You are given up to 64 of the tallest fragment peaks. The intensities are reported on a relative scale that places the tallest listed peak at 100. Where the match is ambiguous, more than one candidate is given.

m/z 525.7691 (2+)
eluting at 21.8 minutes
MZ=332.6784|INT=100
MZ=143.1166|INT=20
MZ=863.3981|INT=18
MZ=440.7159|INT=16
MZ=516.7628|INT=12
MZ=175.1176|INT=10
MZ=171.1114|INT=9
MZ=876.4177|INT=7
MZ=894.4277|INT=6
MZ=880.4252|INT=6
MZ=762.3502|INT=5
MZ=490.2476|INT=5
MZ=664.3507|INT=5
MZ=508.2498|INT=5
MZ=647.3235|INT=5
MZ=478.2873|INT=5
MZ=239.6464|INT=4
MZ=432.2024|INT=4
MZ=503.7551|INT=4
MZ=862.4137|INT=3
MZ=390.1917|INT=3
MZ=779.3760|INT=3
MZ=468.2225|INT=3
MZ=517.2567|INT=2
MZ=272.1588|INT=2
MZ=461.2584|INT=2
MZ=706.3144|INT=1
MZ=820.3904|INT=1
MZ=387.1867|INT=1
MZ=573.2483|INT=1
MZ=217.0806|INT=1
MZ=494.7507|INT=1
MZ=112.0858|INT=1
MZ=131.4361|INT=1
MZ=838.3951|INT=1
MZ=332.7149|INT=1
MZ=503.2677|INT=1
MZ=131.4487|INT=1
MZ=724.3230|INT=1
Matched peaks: 175.12 [y1], 478.29 [y3], 664.35 [y5], 332.68 [y5(2+)], 779.38 [y6], 390.19 [y6(2+)], 880.43 [y7], 440.72 [y7(2+)], 490.25 [y8(2+)], 171.11 [b2], 272.16 [b3], 387.19 [b4], 573.25 [b6], 876.42 [b8], 461.26 [y3-NH3], 647.32 [y5-NH3], 762.35 [y6-NH3], 862.41 [y7-H2O], 863.40 [y7-NH3], 432.20 [y7-NH3(2+)], 143.12 [a2], 516.76 [parent-H2O(2+)], 517.26 [parent-NH3(2+)], 217.08 [int TD], 112.09 [Imm-R-NH3]
Potential peptides:
- AVTDGEFRR (0.99)
Modified residues: none; Elemental formula: C44H71N15O15; Calculated mass: 1049.5254 Da; Precursor mass error: -1.7 ppm; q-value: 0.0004; Precursor neutral mass: 1049.524 Da; Order not shown by the fragments: G5-E6, F7-R8

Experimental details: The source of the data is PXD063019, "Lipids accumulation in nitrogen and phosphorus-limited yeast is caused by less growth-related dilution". Organisms in this study: Yarrowia lipolytica and Rhodotorula toruloides. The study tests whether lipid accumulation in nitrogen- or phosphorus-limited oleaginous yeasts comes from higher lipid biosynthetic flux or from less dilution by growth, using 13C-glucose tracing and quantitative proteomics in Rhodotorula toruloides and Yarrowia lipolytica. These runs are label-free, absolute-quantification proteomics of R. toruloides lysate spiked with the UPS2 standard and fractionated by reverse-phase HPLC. Sample details: strain: IFO0880; material: cells; method: label-free data-dependent acquisition, Orbitrap Fusion Lumos. Cleavage enzyme: trypsin. Which fragmentation method? HCD.